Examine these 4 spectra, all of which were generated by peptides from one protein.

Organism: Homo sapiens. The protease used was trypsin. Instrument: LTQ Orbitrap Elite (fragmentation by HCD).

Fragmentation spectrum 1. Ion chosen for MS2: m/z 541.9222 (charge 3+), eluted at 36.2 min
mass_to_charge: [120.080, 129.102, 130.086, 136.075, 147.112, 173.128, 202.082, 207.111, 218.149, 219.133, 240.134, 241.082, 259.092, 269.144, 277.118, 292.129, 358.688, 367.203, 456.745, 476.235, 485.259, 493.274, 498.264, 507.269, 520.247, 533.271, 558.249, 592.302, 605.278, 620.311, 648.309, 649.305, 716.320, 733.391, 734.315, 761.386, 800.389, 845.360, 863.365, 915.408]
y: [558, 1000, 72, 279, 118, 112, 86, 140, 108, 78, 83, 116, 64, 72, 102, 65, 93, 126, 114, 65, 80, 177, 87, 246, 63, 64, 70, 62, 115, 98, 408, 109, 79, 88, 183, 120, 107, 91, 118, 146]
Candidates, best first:
1. SFREQLEEEEEAK - 0.99
Peak annotations:
120.080  immonium F
129.102  y1-H2O
130.086  y1-NH3
147.112  y1
207.111  a2
218.149  y2
476.235  y4
520.247  b4
605.278  y5
620.311  a5
648.309  b5
716.320  y6-H2O
734.315  y6
761.386  b6
845.360  y7-H2O
863.365  y7

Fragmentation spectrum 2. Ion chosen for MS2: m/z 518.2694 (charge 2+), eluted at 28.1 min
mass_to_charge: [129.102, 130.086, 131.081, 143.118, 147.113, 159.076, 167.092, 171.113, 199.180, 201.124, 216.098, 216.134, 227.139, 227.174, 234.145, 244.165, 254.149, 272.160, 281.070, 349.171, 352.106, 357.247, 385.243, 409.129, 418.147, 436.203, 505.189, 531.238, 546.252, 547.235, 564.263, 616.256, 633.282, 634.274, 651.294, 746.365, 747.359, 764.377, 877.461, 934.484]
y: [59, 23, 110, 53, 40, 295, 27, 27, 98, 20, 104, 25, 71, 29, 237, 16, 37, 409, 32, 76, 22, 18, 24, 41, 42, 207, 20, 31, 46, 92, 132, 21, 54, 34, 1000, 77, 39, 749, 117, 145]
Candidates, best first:
1. TGLLSQSDSK - 0.99
Peak annotations:
129.102  y1-H2O
130.086  y1-NH3
131.081  a2
143.118  GL-CO internal
147.113  y1
159.076  b2
171.113  GL internal
199.180  LL-CO internal
201.124  LS internal
216.098  SQ internal
216.134  y2-H2O
227.174  LL internal
234.145  y2
244.165  a3
254.149  b3-H2O
272.160  b3
349.171  y3
357.247  a4
385.243  b4
436.203  y4
546.252  y5-H2O
547.235  y5-NH3
564.263  y5
633.282  y6-H2O
651.294  y6
746.365  y7-H2O
764.377  y7
877.461  y8
934.484  y9

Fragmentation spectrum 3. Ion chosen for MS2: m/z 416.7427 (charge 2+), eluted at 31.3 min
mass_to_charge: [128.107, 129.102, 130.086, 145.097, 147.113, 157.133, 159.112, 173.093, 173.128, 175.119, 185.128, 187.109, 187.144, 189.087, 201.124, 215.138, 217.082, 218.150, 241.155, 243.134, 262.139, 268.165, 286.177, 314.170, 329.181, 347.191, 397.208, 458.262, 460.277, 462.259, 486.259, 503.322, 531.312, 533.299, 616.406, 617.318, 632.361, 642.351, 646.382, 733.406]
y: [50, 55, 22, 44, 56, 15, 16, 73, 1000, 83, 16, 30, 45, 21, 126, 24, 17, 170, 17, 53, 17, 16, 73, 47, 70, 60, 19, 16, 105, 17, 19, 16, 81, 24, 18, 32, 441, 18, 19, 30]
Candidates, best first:
1. SITALEAK - 0.99
Peak annotations:
129.102  y1-H2O
130.086  y1-NH3
145.097  TA-CO internal
147.113  y1
157.133  AL-CO internal
173.093  TA internal
173.128  a2
185.128  AL internal
187.144  IT-CO internal
201.124  b2
215.138  IT internal
218.150  y2
243.134  LE internal
268.165  ITA-H2O internal
286.177  ITA internal
314.170  ALE internal
329.181  y3-H2O
347.191  y3
460.277  y4
531.312  y5
632.361  y6

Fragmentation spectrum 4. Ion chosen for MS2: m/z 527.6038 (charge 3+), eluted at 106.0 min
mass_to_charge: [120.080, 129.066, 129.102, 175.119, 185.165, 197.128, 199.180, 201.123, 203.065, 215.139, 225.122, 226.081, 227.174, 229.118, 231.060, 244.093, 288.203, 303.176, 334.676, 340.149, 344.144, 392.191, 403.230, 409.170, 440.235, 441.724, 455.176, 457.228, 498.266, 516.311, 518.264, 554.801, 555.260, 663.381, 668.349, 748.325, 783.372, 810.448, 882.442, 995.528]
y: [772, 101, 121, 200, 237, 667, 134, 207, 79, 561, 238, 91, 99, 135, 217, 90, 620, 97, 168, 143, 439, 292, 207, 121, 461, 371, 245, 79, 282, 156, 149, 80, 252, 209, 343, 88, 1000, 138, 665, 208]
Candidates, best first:
1. ELDDLLVDLDHQR - 0.99
Peak annotations:
175.119  y1
199.180  LL-CO internal
201.123  LD-CO internal
203.065  DD-CO internal
215.139  a2
225.122  b2-H2O
227.174  LL internal
229.118  LD internal
231.060  DD internal
303.176  y2
334.676  y5^2+
340.149  b3-H2O
344.144  LDD internal
392.191  y6^2+
440.235  y3
441.724  y7^2+
455.176  b4-H2O
457.228  LDDL internal
498.266  y8^2+
554.801  y9^2+
555.260  y4
668.349  y5
783.372  y6
882.442  y7
995.528  y8

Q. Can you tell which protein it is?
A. Myosin-9 (MYH9, P35579).